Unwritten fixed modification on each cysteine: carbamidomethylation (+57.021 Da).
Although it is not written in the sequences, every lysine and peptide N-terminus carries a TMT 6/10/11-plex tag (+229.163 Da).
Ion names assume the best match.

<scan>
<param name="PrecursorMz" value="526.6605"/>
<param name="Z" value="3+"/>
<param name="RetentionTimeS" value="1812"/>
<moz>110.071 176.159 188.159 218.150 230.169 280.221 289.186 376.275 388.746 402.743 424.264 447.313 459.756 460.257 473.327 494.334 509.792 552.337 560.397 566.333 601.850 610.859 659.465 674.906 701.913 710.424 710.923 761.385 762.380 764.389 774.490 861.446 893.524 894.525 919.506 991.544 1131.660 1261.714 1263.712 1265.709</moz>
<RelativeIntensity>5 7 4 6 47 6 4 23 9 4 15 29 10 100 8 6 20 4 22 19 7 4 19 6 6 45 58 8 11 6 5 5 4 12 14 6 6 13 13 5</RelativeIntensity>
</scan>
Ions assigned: whole tag 230.169, y1 376.275, b3²⁺ 402.743, y2 447.313, b4²⁺ 460.257, b5²⁺ 509.792, y3 560.397, b6²⁺ 566.333, b7²⁺ 601.850, y4 659.465, y5 774.490, b4 919.506, y7 991.544, b6 1131.660
Ranked matches:
1. KGCDVLAK (prob. 0.99)
Formula: C61[13C]12H127N14[15N]3O18S; Monoisotopic mass: 1576.9579 Da; Precursor error: +1.1 ppm; Share of listed intensity explained: 53%; Backbone bonds with an ion: 6 of 7; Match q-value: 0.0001; Source protein: Probable ATP-dependent RNA helicase DDX23 (DDX23, Q9BUQ8); Location: 675-682; Residues whose order the peaks leave open: G2-C3

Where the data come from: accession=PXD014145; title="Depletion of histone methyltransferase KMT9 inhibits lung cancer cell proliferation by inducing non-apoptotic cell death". Taxon: Homo sapiens. Recorded for this sample: strain: A549; material: cells; time: 3 days after transfection; medium: DMEM with 10% fetal calf serum; mixed conditions: siControl and siKMT9alpha knock-down, 4 replicates each. The digestion used trypsin. Setup: Q Exactive, HCD.